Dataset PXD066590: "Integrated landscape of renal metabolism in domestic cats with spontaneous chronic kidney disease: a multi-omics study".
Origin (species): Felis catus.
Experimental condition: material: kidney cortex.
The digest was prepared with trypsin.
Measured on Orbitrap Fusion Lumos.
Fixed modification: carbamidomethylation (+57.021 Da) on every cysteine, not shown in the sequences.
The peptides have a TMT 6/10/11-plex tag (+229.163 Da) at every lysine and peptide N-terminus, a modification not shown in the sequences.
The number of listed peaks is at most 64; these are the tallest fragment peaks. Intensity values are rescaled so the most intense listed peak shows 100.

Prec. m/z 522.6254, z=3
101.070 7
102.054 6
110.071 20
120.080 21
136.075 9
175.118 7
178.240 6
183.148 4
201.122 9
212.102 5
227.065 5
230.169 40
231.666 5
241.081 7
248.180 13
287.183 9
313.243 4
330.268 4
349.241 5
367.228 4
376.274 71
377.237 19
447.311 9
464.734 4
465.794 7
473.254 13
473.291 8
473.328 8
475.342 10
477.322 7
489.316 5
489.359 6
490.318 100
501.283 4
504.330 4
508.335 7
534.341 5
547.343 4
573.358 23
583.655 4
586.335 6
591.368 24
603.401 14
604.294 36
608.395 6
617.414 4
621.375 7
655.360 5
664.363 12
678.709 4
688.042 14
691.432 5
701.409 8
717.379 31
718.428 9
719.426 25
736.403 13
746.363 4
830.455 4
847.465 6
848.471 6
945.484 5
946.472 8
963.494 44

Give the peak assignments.
y1 +K at 376.27, y2 +T at 477.32, y3 +G at 534.34, y4 +S at 621.38, y5 +D at 736.40, b3 +VCN(+0.98) at 604.29, b4 +L at 717.38, b5 +I at 830.46, b6 +D at 945.48, whole tag at 230.17

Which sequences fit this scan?
VCN(+0.98)LIDSGTK (confident)

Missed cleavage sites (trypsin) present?
No site was missed.

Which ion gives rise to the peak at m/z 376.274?
m/z 376.274 is due to y1, that is, the last residue (K), charge 1+.